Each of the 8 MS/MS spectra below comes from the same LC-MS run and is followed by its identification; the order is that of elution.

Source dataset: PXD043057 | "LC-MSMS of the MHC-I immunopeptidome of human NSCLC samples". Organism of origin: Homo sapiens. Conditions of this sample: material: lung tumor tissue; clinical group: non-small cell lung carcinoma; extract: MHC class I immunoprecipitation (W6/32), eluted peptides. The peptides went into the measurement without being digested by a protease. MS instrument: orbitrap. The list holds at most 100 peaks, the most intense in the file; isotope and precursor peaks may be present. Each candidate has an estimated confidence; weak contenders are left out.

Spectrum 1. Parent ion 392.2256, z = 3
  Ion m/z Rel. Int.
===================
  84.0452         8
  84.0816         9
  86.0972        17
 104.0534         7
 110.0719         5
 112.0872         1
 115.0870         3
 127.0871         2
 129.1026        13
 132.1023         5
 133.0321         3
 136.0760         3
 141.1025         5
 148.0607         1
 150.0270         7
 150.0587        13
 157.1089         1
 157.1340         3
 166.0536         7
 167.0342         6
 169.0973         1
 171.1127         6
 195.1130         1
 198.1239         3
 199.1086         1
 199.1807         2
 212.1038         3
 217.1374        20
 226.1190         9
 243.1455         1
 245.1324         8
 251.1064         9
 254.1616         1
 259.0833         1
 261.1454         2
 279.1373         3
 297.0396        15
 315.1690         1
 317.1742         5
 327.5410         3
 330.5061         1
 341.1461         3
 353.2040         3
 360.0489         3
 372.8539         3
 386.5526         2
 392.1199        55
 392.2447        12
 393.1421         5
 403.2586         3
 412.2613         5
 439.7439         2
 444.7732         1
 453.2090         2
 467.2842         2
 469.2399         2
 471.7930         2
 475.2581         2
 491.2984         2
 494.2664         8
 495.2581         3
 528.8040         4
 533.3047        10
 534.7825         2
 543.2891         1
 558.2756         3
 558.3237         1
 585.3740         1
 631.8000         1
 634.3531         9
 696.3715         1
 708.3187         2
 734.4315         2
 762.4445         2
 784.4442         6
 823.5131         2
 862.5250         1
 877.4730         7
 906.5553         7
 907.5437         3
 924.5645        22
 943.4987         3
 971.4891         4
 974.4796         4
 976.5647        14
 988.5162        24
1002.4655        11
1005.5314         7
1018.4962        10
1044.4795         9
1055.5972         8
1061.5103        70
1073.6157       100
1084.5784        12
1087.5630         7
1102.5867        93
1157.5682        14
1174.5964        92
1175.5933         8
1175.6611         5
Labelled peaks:
150.0587 → y1
251.1064 → y2
734.4315 → y6
862.5250 → y7
976.5647 → y8
1073.6157 → y9
199.1086 → b2
924.5645 → b8
475.2581 → y4-NH3
1055.5972 → y9-H2O
528.8040 → y9-NH3++
906.5553 → b8-H2O
907.5437 → b8-NH3
171.1127 → a2
386.5526 → parent-NH3+++
84.0816 → imm K-NH3
86.0972 → imm L/I
104.0534 → imm M
Peptide candidates:
  TPNKKNKITM	0.99
Likely also present: APQDKTSRSAL, charge 3, m/z 391.88; its peaks: y1 132.1023, b2 169.0973, y5 533.3047, y6 634.3531, y7 762.4445, y8 877.4730, b9 971.4891, y9 1005.5314, y10 1102.5867

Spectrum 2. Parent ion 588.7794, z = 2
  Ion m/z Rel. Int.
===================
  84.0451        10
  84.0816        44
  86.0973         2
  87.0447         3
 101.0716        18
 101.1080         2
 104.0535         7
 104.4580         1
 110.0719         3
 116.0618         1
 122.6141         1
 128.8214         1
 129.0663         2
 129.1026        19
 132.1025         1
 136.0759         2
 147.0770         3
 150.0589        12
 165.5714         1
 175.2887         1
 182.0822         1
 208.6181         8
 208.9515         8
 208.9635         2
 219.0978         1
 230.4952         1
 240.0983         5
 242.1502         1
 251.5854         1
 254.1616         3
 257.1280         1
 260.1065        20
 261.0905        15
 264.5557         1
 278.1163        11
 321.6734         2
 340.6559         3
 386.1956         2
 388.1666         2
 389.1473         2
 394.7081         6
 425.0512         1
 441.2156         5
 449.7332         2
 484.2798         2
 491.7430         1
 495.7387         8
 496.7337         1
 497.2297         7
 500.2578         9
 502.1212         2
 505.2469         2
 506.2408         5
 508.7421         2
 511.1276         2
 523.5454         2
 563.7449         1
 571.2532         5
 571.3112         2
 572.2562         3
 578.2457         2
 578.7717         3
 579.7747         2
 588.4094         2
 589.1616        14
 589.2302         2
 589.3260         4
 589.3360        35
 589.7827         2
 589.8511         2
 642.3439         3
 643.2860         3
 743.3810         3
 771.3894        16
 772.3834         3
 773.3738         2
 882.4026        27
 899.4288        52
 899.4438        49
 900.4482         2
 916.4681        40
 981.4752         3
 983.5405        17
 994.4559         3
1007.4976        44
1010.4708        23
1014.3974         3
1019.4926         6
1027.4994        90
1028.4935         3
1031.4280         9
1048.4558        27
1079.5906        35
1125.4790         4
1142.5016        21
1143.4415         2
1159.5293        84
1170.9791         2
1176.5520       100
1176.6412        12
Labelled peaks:
150.0589 → y1
278.1163 → y2
1048.4558 → y8
642.3439 → b5
321.6734 → b5++
771.3894 → b6
386.1956 → b6++
899.4438 → b7
1027.4994 → b8
260.1065 → y2-H2O
261.0905 → y2-NH3
388.1666 → y3-H2O
389.1473 → y3-NH3
1031.4280 → y8-NH3
441.2156 → b7-H2O++
1010.4708 → b8-NH3
505.2469 → b8-H2O++
101.1080 → a1
1176.5520 → parent
643.2860 → internal-PREME
84.0451 → imm E-H2O
84.0816 → imm K-NH3
101.0716 → imm Q
104.0535 → imm M
900.4482 → b7 iso1
1028.4935 → b8 iso1
Peptide candidates:
  KPREMEQQM	0.99

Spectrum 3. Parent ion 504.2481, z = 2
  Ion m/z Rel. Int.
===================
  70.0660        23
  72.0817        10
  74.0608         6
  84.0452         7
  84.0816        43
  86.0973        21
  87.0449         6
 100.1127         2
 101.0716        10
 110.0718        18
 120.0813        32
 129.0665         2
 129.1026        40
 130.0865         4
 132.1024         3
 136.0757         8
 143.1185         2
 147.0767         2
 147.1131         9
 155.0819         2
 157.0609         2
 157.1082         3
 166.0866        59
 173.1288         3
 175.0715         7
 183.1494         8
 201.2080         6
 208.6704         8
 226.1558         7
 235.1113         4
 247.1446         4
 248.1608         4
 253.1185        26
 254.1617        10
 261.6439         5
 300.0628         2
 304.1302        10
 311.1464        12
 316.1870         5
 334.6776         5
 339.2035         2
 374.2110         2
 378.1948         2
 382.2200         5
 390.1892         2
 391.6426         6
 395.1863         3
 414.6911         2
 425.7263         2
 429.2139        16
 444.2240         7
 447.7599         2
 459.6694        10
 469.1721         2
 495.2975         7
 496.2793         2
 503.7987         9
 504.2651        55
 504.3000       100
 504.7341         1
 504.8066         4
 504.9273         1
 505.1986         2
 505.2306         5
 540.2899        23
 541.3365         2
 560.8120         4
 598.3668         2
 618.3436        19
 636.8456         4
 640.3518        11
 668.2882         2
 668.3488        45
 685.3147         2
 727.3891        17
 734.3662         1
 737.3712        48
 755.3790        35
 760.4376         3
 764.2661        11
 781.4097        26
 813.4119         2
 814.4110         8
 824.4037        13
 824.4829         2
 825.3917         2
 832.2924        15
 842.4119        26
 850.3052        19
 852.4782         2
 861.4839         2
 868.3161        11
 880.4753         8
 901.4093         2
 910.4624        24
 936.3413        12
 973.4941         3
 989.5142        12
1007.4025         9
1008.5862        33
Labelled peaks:
166.0866 → y1
253.1185 → y2
254.1617 → b2
382.2200 → b3
540.2899 → b5
668.3488 → b6
334.6776 → b6++
755.3790 → b7
378.1948 → b7++
842.4119 → b8
235.1113 → y2-H2O
261.6439 → b5-H2O++
737.3712 → b7-H2O
824.4037 → b8-H2O
825.3917 → b8-NH3
640.3518 → a6
727.3891 → a7
70.0660 → imm P
84.0452 → imm Q-NH3
101.0716 → imm Q
120.0813 → imm F
Peptide candidates:
  RPQSAQSSF	0.99

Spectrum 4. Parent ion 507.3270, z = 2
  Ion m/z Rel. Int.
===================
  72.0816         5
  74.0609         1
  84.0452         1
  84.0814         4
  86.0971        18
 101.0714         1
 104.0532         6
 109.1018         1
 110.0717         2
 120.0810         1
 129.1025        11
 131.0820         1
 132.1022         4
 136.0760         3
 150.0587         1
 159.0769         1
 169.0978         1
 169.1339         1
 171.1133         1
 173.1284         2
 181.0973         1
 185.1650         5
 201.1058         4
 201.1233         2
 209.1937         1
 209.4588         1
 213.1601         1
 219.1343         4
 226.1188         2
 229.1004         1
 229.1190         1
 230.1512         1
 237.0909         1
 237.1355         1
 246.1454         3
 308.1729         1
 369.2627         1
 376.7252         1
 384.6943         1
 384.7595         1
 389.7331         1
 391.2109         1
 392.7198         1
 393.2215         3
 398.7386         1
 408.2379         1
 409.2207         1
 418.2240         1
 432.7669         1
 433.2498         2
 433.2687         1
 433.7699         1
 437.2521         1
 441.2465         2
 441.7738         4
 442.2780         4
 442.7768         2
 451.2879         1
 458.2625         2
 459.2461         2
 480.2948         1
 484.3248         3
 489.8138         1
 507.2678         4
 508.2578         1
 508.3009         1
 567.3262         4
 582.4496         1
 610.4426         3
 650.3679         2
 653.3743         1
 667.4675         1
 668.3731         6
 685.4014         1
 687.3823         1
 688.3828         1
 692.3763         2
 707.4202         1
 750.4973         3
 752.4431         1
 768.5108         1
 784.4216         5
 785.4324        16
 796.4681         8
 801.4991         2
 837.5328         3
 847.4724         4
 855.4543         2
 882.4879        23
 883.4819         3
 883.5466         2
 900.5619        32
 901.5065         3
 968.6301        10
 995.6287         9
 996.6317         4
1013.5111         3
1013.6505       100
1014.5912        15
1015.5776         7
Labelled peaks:
132.1022 → y1
246.1454 → y2
801.4991 → y7
900.5619 → y8
213.1601 → b2
369.2627 → b3
610.4426 → b5
667.4675 → b6
768.5108 → b7
384.7595 → b7++
229.1190 → y2-NH3
883.5466 → y8-NH3
442.2780 → y8-NH3++
750.4973 → b7-H2O
433.2687 → b8-NH3++
185.1650 → a2
582.4496 → a5
1013.6505 → parent
72.0816 → imm V
74.0609 → imm T
84.0814 → imm K-NH3
86.0971 → imm L/I
433.7699 → b8-NH3++ iso1
442.7768 → y8-NH3++ iso1
Peptide candidates:
  IVRKIGTNL	0.99

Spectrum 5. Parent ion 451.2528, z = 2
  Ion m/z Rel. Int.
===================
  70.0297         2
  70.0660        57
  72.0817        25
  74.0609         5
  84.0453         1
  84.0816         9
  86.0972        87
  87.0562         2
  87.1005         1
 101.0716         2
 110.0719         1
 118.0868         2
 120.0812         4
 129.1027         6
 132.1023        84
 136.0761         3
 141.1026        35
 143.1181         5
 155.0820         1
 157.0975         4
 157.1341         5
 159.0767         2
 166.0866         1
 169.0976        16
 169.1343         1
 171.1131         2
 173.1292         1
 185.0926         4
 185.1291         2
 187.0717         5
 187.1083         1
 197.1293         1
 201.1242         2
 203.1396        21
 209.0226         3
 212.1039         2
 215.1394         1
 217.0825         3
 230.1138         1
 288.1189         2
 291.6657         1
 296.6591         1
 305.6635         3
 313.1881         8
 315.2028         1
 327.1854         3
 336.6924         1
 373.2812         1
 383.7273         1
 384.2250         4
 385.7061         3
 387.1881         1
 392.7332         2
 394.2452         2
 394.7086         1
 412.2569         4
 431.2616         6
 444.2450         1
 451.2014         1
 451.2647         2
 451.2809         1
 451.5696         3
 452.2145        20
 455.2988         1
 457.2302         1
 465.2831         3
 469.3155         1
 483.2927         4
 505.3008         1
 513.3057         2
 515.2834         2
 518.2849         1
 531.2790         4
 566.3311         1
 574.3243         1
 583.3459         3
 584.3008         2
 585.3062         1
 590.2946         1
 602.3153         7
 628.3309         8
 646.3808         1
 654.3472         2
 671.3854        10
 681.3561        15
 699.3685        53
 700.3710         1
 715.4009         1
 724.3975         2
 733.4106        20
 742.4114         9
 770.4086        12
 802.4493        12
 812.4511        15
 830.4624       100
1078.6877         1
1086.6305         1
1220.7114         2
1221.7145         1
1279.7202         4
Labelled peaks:
132.1023 → y1
203.1396 → y2
518.2849 → y5
646.3808 → y6
733.4106 → y7
830.4624 → y8
169.0976 → b2
384.2250 → b4
483.2927 → b5
699.3685 → b7
770.4086 → b8
385.7061 → b8++
185.1291 → y2-H2O
715.4009 → y7-H2O
812.4511 → y8-H2O
465.2831 → b5-H2O
566.3311 → b6-H2O
681.3561 → b7-H2O
141.1026 → a2
455.2988 → a5
742.4114 → a8
157.0975 → internal-PS-CO
159.0767 → internal-DA-CO
173.1292 → internal-VT-CO
185.0926 → internal-PS
187.0717 → internal-DA
201.1242 → internal-VT
217.0825 → internal-TD
288.1189 → internal-TDA
313.1881 → internal-PSK
315.2028 → internal-SKV
387.1881 → internal-VTDA
412.2569 → internal-PSKV
444.2450 → internal-KVTD
513.3057 → internal-PSKVT
628.3309 → internal-PSKVTD
70.0660 → imm P
72.0817 → imm V
74.0609 → imm T
84.0816 → imm K-NH3
86.0972 → imm L/I
87.1005 → imm L/I iso1
700.3710 → b7 iso1
Peptide candidates:
  APSKVTDAL	0.99

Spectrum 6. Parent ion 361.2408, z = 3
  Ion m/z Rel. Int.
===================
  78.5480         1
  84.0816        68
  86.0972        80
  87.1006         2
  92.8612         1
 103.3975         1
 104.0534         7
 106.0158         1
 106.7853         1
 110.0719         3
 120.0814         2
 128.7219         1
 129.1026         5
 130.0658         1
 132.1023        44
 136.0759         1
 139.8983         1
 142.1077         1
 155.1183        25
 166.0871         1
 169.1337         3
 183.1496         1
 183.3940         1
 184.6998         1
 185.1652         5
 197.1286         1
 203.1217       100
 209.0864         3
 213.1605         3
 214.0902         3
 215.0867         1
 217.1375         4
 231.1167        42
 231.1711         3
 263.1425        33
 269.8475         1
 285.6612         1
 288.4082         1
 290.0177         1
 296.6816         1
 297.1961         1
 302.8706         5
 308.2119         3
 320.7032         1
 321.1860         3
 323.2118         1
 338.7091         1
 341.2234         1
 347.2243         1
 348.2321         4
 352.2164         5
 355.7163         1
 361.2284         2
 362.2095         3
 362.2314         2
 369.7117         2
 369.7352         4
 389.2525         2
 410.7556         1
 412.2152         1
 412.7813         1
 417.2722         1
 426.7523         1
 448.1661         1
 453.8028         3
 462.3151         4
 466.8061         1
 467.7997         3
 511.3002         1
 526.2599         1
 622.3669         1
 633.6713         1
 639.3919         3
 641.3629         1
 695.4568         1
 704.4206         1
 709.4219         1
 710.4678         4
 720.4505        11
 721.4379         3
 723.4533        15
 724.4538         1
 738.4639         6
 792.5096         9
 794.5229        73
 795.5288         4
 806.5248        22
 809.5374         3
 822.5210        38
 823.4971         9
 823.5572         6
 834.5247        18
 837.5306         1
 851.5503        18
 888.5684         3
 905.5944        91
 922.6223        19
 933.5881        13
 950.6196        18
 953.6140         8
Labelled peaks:
132.1023 → y1
231.1711 → y2
953.6140 → y8
511.3002 → b4
639.3919 → b5
738.4639 → b6
369.7352 → b6++
851.5503 → b7
950.6196 → b8
213.1605 → y2-H2O
622.3669 → b5-NH3
720.4505 → b6-H2O
721.4379 → b6-NH3
834.5247 → b7-NH3
417.2722 → b7-H2O++
933.5881 → b8-NH3
466.8061 → b8-H2O++
710.4678 → a6
823.5572 → a7
922.6223 → a8
723.4533 → internal-PREKVL
84.0816 → imm K-NH3
86.0972 → imm L/I
87.1006 → imm L/I iso1
724.4538 → internal-PREKVL iso1
Peptide candidates:
  KPREKVLVI	0.99

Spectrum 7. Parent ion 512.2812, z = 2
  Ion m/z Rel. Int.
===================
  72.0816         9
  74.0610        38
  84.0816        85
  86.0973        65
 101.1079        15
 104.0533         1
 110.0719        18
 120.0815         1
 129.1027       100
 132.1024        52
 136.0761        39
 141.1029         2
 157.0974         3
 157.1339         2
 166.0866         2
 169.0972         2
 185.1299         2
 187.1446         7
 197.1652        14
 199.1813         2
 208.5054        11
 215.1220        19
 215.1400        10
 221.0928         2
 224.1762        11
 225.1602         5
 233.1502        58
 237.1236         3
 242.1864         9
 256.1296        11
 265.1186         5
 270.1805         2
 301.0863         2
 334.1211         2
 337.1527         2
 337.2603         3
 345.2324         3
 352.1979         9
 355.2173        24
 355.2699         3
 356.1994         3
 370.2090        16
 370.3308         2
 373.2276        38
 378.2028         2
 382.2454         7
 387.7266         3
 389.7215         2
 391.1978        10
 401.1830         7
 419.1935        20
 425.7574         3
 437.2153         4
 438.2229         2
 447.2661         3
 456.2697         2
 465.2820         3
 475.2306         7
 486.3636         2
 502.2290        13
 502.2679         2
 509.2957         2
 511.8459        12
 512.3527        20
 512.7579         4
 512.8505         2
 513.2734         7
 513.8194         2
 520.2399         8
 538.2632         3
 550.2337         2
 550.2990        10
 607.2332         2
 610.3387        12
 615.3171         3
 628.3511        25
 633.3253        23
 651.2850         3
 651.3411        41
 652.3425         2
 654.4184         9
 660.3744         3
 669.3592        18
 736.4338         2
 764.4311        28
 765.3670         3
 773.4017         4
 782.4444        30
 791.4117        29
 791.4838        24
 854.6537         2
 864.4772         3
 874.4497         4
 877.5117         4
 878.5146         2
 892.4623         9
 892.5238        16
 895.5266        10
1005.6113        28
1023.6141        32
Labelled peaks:
132.1024 → y1
233.1502 → y2
651.3411 → y6
242.1864 → b2
373.2276 → b3
628.3511 → b6
791.4117 → b7
892.4623 → b8
215.1400 → y2-H2O
378.2028 → y3-H2O
633.3253 → y6-H2O
224.1762 → b2-H2O
225.1602 → b2-NH3
355.2173 → b3-H2O
356.1994 → b3-NH3
509.2957 → b5-H2O
610.3387 → b6-H2O
773.4017 → b7-H2O
874.4497 → b8-H2O
101.1079 → a1
345.2324 → a3
237.1236 → internal-TY-CO
256.1296 → internal-PGT
265.1186 → internal-TY
419.1935 → internal-PGTY
520.2399 → internal-PGTYT
74.0610 → imm T
84.0816 → imm K-NH3
86.0973 → imm L/I
104.0533 → imm M
136.0761 → imm Y
652.3425 → y6 iso1
Peptide candidates:
  KLMPGTYTL	0.99
Likely also present: KLLGELHTL, charge 2, m/z 512.31; its peaks: b3 355.2699, y3 370.2090, b6 654.4184, y6 669.3592, y7 782.4444, b7 791.4838, b8 892.5238, y8 895.5266

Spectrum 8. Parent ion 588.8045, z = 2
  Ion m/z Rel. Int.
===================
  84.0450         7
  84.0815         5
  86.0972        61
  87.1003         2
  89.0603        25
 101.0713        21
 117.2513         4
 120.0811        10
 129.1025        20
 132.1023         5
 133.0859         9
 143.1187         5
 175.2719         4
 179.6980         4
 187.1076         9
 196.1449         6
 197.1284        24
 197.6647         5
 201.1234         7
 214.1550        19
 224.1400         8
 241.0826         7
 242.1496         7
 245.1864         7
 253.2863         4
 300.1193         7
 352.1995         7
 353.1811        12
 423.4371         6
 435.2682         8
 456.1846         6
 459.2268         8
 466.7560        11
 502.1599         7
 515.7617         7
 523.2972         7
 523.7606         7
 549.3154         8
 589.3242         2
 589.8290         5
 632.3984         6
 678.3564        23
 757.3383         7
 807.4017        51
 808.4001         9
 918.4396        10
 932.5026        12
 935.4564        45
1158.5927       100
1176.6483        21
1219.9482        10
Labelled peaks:
132.1023 → y1
435.2682 → y3
549.3154 → y4
678.3564 → y5
807.4017 → y6
935.4564 → y7
242.1496 → b2
918.4396 → y7-NH3
459.2268 → y7-H2O++
515.7617 → y8-H2O++
224.1400 → b2-H2O
352.1995 → b3-H2O
353.1811 → b3-NH3
101.0713 → a1
214.1550 → a2
84.0450 → imm E-H2O
86.0972 → imm L/I
120.0811 → imm F
87.1003 → imm L/I iso1
808.4001 → y6 iso1
Peptide candidates:
  QLQEENFRL	0.99